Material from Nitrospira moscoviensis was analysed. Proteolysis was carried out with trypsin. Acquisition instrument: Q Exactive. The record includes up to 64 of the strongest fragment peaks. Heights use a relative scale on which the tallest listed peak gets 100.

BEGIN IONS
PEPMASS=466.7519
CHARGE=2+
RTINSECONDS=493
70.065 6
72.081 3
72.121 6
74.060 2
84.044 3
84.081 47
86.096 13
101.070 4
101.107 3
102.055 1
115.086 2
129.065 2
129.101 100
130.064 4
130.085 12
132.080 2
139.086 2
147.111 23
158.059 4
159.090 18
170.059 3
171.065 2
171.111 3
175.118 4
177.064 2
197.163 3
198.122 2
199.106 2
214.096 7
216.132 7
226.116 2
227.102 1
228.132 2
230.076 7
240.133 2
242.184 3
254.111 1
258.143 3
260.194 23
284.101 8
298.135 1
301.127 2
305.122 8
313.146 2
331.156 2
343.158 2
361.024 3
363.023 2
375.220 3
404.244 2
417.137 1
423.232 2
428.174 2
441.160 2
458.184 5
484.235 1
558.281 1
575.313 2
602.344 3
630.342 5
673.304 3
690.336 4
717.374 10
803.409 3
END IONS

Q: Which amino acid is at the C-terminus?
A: Lysine, written K.

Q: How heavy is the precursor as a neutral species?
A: Take the m/z, subtract 1.00728, multiply what remains by 2, and you get 931.489 Da.

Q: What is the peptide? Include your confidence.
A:
1. SKDNLDLK (99%)

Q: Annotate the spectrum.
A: 84.081 = K-NH3 immonium, 86.096 = L/I immonium, 101.107 = K immonium, 129.101 = y(1)-H2O, 130.085 = y(1)-NH3, 147.111 = y(1), 198.122 = b(2)-H2O, 199.106 = b(2)-NH3, 214.096 = b(4)-H2O^2, 216.132 = b(2), 242.184 = y(2)-H2O, 260.194 = y(2), 313.146 = b(3)-H2O, 331.156 = b(3), 343.158 = DNL internal, 375.220 = y(3), 423.232 = y(7)^2, 428.174 = b(4)-NH3, 458.184 = DNLD internal, 558.281 = b(5), 602.344 = y(5), 673.304 = b(6), 717.374 = y(6)